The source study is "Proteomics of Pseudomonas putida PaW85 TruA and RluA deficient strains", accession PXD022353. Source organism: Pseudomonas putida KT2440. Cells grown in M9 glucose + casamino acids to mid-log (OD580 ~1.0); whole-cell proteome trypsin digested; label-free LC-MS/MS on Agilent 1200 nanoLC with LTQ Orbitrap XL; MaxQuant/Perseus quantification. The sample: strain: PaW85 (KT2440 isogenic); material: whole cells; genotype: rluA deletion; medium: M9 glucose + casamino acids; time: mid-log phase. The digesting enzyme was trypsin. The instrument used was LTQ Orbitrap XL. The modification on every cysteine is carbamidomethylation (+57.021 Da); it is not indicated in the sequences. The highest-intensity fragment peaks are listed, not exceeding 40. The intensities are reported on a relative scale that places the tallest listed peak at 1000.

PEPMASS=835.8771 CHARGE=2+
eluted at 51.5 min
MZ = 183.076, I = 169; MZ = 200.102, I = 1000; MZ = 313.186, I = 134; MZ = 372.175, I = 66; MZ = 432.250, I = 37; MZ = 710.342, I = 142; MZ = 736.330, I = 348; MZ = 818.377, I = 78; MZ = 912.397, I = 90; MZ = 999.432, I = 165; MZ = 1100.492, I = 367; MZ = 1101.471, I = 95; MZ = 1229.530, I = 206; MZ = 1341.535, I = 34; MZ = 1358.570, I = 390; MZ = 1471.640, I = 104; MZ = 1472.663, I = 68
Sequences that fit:
1) AQIEETSSDYDREK (0.99)
Modifications: none; Molecular formula: C68H107N19O30; Theoretical neutral mass: 1669.7431 Da; Explained intensity: 93%; From protein: Chaperonin GroEL (groEL, Q88N55); Protein positions: 351-364; Measured neutral mass: 1669.740 Da
Annotation: b2-NH3+ = 183.076; b2+ = 200.102; b3+ = 313.186; int. IEE = 372.175; y3+ = 432.250; y5+ = 710.342; y12++ = 736.330; y7+ = 912.397; y8+ = 999.432; y9+ = 1100.492; y10+ = 1229.530; y11-NH3+ = 1341.535; y11+ = 1358.570; y12+ = 1471.640